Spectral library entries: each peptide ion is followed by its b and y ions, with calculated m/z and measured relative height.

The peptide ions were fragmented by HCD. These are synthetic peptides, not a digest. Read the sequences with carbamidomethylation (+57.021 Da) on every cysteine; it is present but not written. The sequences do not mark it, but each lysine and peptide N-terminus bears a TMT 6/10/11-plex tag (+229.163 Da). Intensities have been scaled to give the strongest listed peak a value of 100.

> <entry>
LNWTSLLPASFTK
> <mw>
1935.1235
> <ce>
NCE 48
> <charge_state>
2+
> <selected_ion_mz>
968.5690
       m/z  Intensity      label
  1057.624          4         b7
   992.598          4         y7
   944.540          9         b6
   879.514         19         y6
   831.456         48         b5
   782.461          4         y5
   744.424         40         b4
   711.424         11         y4
   643.377         30         b3
   624.392          8         y3
   477.323         24         y2
   457.297        100         b2
   376.276         38         y1
   343.254         75         b1

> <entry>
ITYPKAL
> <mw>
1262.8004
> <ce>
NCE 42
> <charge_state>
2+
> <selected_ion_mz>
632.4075
       m/z  Intensity      label
   921.561         19         y6
   820.513         16         y5
   657.450        100         y4
   607.365         37         b3
   566.860          6       b6^2
   560.397          9         y3
   531.342         10       b5^2
   444.302         58         b2
   343.254         48         b1

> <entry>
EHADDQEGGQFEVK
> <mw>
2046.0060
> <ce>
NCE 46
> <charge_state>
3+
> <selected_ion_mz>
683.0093
       m/z  Intensity      label
  1168.507          1         b9
  1111.485          2         b8
  1054.464          2         b7
   993.557          2         y7
   925.421          8         b6
   797.363         54         b5
   751.455         18         y4
   683.346         15      y10^2
   682.336         37         b4
   604.387         27         y3
   567.309         22         b3
   556.246          2       b8^2
   527.736          3       b7^2
   497.282         27       y7^2
   496.272         97         b2
   475.344         63         y2
   463.214         12       b6^2
   399.185         73       b5^2
   376.276        100         y1
   359.213         92         b1
   341.672         69       b4^2
   284.158         14       b3^2
   248.639         62       b2^2

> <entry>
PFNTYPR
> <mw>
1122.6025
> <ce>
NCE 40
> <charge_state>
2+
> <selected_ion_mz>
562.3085
       m/z  Intensity      label
   852.445         29         b5
   797.394         16         y6
   689.382         94         b4
   650.326         15         y5
   588.334         79         b3
   536.283         15         y4
   474.291         38         b2
   435.235         19         y3
   327.223          2         b1
   272.172        100         y2
   175.119         69         y1

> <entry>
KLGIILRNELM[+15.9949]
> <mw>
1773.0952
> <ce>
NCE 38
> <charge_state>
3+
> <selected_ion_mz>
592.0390
       m/z  Intensity      label
  1187.682          6        y10
  1096.786          3         b6
  1074.598          8         y9
  1017.576          3         y8
   983.702          5         b5
   904.492         11         y7
   870.618          5         b4
   805.032          8      b10^2
   757.534          3         b3
   748.490         20       b9^2
   683.969          5       b8^2
   626.947          9       b7^2
   548.897         60       b6^2
   492.355        100       b5^2
   435.812         69       b4^2
   379.270         66       b3^2
   350.760         28       b2^2
   294.218         52       b1^2
   279.137         12         y2
   166.053         43         y1

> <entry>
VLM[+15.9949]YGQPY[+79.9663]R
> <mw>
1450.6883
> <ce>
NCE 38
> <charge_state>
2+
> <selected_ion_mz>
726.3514
       m/z  Intensity      label
  1277.584          2         b8
  1123.464          3         y8
  1010.380          1         y7
   937.501          7         b6
   863.345         17         y6
   809.443          4         b5
   752.421          3         b4
   700.281         20         y5
   643.260          1         y4
   589.358         11         b3
   515.201         29         y3
   442.323         53         b2
   418.149          3         y2
   329.239        100         b1
   175.119         50         y1

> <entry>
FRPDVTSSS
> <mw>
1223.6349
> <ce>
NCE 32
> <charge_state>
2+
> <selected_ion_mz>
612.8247
       m/z  Intensity      label
  1119.600          3         b8
  1032.568          9         b7
   945.536         10         b6
   848.411          3         y8
   844.488          7         b5
   745.419         14         b4
   692.310          5         y7
   560.303         38       b8^2
   533.340          7         b2
   516.787         27       b7^2
   473.271         19       b6^2
   422.748         16       b5^2
   381.162          3         y4
   377.239          3         b1
   373.213        100       b4^2
   280.114          3         y3
   193.082         14         y2
   106.050          3         y1